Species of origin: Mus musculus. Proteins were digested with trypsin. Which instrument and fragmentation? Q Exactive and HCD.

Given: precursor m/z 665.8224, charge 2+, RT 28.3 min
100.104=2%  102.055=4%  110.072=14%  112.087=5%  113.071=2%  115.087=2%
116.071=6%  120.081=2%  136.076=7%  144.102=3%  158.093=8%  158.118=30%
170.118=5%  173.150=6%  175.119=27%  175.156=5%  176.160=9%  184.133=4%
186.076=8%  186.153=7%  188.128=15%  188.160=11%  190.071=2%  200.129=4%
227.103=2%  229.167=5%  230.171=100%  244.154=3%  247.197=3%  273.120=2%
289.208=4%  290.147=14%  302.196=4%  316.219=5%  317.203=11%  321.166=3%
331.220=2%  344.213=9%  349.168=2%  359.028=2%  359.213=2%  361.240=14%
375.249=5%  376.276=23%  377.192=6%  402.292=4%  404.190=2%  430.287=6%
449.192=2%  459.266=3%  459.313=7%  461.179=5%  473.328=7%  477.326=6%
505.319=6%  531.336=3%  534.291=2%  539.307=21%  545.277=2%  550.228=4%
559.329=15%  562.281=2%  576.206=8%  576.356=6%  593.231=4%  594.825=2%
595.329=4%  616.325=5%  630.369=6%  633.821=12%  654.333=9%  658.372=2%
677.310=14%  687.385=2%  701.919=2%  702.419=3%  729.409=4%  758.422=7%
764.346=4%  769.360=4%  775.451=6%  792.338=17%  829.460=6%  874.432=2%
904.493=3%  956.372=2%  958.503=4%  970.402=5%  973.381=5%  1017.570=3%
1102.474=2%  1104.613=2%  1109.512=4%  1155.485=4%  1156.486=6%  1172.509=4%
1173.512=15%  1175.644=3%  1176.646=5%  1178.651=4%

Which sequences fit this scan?
1. [TMT6plex]-NMSDDM[Dioxidation]K[TMT6plex] (90%)

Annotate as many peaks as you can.
230.171  cleaved tag
316.219  a1
344.213  b1
376.276  y1
534.291  a3
539.307  y2
562.281  b3
654.333  y3
677.310  b4
764.346  a5
769.360  y4
792.338  b5
970.402  y6-NH3

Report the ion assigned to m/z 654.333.
The signal at m/z 654.333 is annotated y3: the last 3 residues (DMK), charge 1+.